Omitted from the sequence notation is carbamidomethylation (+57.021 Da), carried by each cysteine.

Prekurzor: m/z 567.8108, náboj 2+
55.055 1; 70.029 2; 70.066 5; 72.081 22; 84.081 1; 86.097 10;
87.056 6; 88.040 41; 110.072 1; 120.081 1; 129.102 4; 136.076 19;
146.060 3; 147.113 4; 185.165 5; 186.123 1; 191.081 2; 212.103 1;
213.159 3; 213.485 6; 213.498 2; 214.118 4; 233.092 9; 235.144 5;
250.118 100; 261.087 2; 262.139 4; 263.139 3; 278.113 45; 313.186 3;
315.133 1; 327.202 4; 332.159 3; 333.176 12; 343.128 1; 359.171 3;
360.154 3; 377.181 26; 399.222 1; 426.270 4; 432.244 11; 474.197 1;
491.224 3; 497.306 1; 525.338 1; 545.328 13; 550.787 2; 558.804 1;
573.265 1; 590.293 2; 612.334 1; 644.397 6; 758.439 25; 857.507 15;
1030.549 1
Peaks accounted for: immonium V 72.081, immonium K-NH3 84.081, immonium L/I 86.097, a1 87.056, immonium D 88.040, y1-H2O 129.102, immonium Y 136.076, y1 147.113, internal VI-CO 185.165, internal VN-CO 186.123, internal VI 213.159, internal VN 214.118, internal YV-CO 235.144, a2 250.118, b2-NH3 261.087, y2 262.139, internal YV 263.139, b2 278.113, internal VNV 313.186, internal NVI 327.202, y3 333.176, b3-H2O 359.171, b3-NH3 360.154, b3 377.181, internal IVAD 399.222, internal VNVI 426.270, y4 432.244, b4-NH3 474.197, b4 491.224, y5 545.328, precursor-H2O++ 558.804, b5-NH3 573.265, b5 590.293, y6 644.397, y7 758.439, y8 857.507
Rank 1: NYVNVIVADK (confident)
PTMs: none | Formula: C51H83N13O16 | Calculated mass: 1133.6081 Da | Precursor mass error: -0.9 ppm | Bond coverage: 8 of 9 | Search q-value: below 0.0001 | From protein: Phosphoketolase (CNAG_06923, J9VR37) | Measured neutral mass: 1133.607 Da

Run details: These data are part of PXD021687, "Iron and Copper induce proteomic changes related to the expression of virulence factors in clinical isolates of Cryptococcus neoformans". The sample material stems from Cryptococcus neoformans VNI. Cleavage enzyme: trypsin. Instrument = Q Exactive HF.